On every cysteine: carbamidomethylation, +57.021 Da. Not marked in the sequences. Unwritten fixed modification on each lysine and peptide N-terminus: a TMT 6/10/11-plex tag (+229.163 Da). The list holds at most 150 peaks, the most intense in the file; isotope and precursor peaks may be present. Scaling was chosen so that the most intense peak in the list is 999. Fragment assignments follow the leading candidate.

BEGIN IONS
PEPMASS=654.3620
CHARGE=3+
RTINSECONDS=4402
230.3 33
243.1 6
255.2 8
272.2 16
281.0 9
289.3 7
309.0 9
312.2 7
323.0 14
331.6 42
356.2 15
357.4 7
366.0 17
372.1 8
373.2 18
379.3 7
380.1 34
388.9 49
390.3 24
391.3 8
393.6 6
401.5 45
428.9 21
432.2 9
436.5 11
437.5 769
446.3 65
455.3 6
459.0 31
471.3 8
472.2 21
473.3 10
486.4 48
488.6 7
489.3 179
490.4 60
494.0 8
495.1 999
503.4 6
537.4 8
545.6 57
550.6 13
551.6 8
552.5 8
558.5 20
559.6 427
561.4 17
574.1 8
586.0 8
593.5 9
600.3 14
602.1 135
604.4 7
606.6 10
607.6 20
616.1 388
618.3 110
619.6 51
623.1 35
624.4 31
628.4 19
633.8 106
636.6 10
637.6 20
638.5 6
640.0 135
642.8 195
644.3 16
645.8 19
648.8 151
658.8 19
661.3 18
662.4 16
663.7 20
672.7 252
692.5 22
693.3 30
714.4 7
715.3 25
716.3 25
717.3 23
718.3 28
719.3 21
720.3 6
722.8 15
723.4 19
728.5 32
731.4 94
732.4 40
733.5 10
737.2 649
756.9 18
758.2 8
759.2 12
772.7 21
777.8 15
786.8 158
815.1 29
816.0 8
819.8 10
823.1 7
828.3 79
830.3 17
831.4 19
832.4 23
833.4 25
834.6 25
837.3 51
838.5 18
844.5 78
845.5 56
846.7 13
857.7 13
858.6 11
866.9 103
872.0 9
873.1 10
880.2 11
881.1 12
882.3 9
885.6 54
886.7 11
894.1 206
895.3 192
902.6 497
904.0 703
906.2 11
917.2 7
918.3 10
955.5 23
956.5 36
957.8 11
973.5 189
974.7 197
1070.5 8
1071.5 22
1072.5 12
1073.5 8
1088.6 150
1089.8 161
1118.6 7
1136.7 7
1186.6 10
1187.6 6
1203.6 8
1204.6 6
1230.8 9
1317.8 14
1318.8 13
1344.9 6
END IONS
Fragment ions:
| m/z | ion |
|---|---|
| 390.3 | y3 |
| 489.3 | y4 |
| 618.3 | y5 |
| 731.4 | y6 |
| 844.5 | y7 |
| 973.5 | y8 |
| 1088.6 | y9 |
| 602.1 | y10^2+ |
| 437.5 | b4^2+ |
| 495.1 | b5^2+ |
| 559.6 | b6^2+ |
| 616.1 | b7^2+ |
| 672.7 | b8^2+ |
| 737.2 | b9^2+ |
| 786.8 | b10^2+ |
| 894.1 | b12^2+ |
| 956.5 | y8-17 |
| 1071.5 | y9-17 |
| 648.8 | parent-18^3+ |
| 391.3 | y3 isotope |
| 490.4 | y4 isotope |
| 732.4 | y6 isotope |
| 1072.5 | y9-17 isotope |
Call: GKNDDELIEVTNR, probability 99%
PTMs: only the fixed ones
Molecular formula: C77[13C]8H143N21[15N]2O29
Error: +0.5 ppm
Explained intensity: 54%
Cleavages seen: 9 of 12
Organism: Paratrimastix pyriformis
Precursor neutral mass: 1960.064 Da

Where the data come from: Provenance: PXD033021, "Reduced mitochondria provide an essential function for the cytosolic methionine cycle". The sample analysed here came from Paratrimastix pyriformis. The sample: material: cells; tmt channels: differential centrifugation subcellular fractions (LOPIT). Protease: trypsin. Acquisition: CID on Orbitrap Fusion. MS2 resolution: low (0.5 m/z tolerance).